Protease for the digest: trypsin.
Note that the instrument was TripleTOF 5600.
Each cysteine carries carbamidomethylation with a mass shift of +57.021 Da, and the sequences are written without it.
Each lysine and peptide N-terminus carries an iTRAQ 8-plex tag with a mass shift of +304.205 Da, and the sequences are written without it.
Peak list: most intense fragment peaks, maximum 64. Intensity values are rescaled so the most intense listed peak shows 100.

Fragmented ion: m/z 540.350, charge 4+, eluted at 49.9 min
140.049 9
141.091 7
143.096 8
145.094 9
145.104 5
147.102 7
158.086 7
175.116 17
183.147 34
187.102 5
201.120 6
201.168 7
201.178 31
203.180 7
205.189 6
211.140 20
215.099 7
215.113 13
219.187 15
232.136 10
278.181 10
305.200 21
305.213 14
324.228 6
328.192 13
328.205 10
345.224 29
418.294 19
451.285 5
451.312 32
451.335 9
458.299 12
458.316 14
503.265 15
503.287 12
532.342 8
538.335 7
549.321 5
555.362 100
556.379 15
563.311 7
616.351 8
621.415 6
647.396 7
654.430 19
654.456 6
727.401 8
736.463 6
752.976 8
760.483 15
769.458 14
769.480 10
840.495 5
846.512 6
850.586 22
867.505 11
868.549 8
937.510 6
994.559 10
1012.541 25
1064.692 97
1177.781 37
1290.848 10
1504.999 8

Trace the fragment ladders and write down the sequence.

The precursor has m/z 540.350 and charge 4+, which gives a neutral mass of 2157.371 Da.

The y-ion series, read from the C-terminus, with a start of 19.018 (water plus a proton):
y1 175.116: +156.098 = R
y2 232.136: +57.020 = G
y3 345.224: +113.088 = L/I
y4 458.316: +113.092 = L/I
y5 555.362: +97.046 = P
y6 654.430: +99.068 = V
y7 769.458: +115.028 = D
Difference between MH+ and the last y ion: 1388.92 = a gap, left open

b series read N-terminus first; origin at a proton (1.007):
b1 418.294: +417.287 = L/I with the terminal +304.21
b2 850.586: +432.292 = K(+304.21)
b4 1064.692: +214.106 = a gap that fits D + V (order open)
b5 1177.781: +113.089 = L/I
b6 1290.848: +113.067 = L/I

Across the two ladders, b 1290.848 to the complement of y 769.458: 99.08 = V

Partial sequence: LK<214.106>LLVDVPLLGR. Read L as L or I.

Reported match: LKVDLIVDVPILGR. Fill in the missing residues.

VD weighs 214.095, for the gap of 214.106.
Peptide mass: 2157.371 Da (calculated).

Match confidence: 99%
Annotation:
y(1) +R: 175.116
y(2) +G: 232.136
y(3) +L: 345.224
y(4) +I: 458.316
y(5) +P: 555.362
y(5)++: 278.181
y(6) +V: 654.430
y(7) +D: 769.458
b(1) +L: 418.294
b(2) +K: 850.586
b(4) +VD: 1064.692
b(5) +L: 1177.781
b(6) +I: 1290.848
b(8)++ +VD: 752.976
y(2)-NH3: 215.113
y(3)-NH3: 328.192
y(5)-NH3: 538.335
PIL internal: 324.228
KVD internal: 647.396
KVDL internal: 760.483
whole tag: 305.213